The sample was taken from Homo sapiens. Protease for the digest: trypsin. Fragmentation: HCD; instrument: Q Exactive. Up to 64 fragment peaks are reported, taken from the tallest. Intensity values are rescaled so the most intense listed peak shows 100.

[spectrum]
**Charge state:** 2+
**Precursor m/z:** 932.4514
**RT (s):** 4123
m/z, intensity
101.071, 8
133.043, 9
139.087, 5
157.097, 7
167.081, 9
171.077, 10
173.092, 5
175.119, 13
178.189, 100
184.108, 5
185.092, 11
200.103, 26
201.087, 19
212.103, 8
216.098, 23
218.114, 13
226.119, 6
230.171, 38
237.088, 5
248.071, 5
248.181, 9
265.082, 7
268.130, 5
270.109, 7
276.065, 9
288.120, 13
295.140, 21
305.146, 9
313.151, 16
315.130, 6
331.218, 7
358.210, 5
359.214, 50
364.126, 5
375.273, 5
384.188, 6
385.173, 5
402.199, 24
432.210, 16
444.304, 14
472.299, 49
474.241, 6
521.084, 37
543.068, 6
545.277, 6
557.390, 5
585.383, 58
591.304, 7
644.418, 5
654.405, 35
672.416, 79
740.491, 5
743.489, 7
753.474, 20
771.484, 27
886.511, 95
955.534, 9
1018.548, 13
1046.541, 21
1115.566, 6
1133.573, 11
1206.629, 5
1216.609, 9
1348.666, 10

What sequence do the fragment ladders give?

Precursor neutral mass is 1862.888 Da (m/z 932.4514, charge state 2+).

y ladder, read from the C-terminal end, beginning with water plus a proton (19.018):
y2 218.114: +199.096 = a gap (could be A + Q, in either order)
y3 305.146: +87.032 = S
y4 402.199: +97.053 = P
From the final y ion to the whole peptide (MH+): 1461.70 = a gap (residues unknown)

From a start of one proton (1.007), the b ions read from the N-terminal end:
b1 359.214: +358.207 = E with the terminal +229.16
b2 472.299: +113.085 = L/I
b3 585.383: +113.084 = L/I
b4 672.416: +87.033 = S
b5 771.484: +99.068 = V
b6 886.511: +115.027 = D
b7 1046.541: +160.030 = C(+57.02)
b8 1133.573: +87.032 = S
b10 1348.666: +215.093 = a gap (could be N + T, or Q + S, in either order)

b 1348.666 plus y 402.199 differs from the neutral mass plus two protons by 114.04 = N

From these steps alone: [TMT6plex]-ELLSVDC[Carbamidomethyl]S[215.093]NPS[199.096]. Mass does not tell L from I, so L stands for either.

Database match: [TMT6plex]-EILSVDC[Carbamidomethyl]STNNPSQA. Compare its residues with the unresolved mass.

215.093 Da is TN, whose residues add up to 215.091.
199.096 Da is QA, whose residues add up to 199.096.
Total: 1862.888 Da calculated, 1862.888 Da from the precursor.

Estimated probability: 99%
Peaks accounted for:
ion	m/z
y2+	218.11
y3+	305.15
y4+	402.20
b1+	359.21
b2+	472.30
b3+	585.38
b4+	672.42
b5+	771.48
b6+	886.51
b7+	1046.54
b8+	1133.57
b10+	1348.67
y2-H2O+	200.10
y2-NH3+	201.09
y3-NH3+	288.12
y4-H2O+	384.19
y4-NH3+	385.17
b4-H2O+	654.41
b5-H2O+	753.47
b8-H2O+	1115.57
b9-H2O+	1216.61
a1+	331.22
a2+	444.30
a3+	557.39
a4+	644.42
a5+	743.49
a7+	1018.55
int(PS-CO)	157.10
int(PS-H2O)	167.08
int(NP-CO)	184.11
int(PS)	185.09
int(NP)	212.10
int(TN)	216.10
int(C[Carbamidomethyl]S)	248.07
int(DC[Carbamidomethyl])	276.07
int(PSQ-H2O)	295.14
int(PSQ)	313.15
imm Q	101.07
imm C(cam)	133.04
cleaved tag	230.17